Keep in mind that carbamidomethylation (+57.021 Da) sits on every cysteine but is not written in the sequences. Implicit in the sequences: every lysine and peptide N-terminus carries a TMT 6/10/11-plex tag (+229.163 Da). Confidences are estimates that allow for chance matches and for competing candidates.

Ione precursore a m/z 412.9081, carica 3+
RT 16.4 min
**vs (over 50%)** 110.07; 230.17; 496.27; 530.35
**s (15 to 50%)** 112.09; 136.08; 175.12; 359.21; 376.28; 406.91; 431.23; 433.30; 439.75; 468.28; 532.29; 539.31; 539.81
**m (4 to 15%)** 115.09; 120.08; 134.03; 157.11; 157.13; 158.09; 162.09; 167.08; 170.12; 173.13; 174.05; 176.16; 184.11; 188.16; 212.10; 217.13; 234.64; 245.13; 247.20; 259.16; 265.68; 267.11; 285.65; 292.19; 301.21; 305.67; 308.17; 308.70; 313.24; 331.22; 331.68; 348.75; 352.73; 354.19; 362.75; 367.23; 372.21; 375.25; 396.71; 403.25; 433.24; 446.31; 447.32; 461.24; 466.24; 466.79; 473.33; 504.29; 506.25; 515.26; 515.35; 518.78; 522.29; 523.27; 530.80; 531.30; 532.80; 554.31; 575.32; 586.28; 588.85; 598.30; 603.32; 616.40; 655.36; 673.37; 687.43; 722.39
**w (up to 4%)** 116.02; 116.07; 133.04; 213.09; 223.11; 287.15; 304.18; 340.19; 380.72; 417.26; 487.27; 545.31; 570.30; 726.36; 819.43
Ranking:
1. EHPNPGK [95%]
Mods: only the fixed ones; Calculated mass: 1235.7028 Da; Precursor mass error: -0.3 ppm; Intensity explained: 37%; Cleavages seen: 5 of 6; Observed mass: 1235.702 Da; Order not shown by the fragments: P3-N4
Annotation: 110.07 [immonium H], 230.17 [tag ion], 496.27 [b2], 530.35 [y3], 376.28 [y1], 359.21 [b1], 433.30 [y2], 468.28 [a2], 265.68 [y3^2], 354.19 [b4^2], 331.22 [a1]

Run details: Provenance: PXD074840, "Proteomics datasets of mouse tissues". Organism: Mus musculus. Sample details: strain: C57BL/6N; sex: male and female mixed in TMT set. The peptides result from digestion with trypsin. Mass spectrometer: Orbitrap Exploris 240. Fragmentation method: HCD.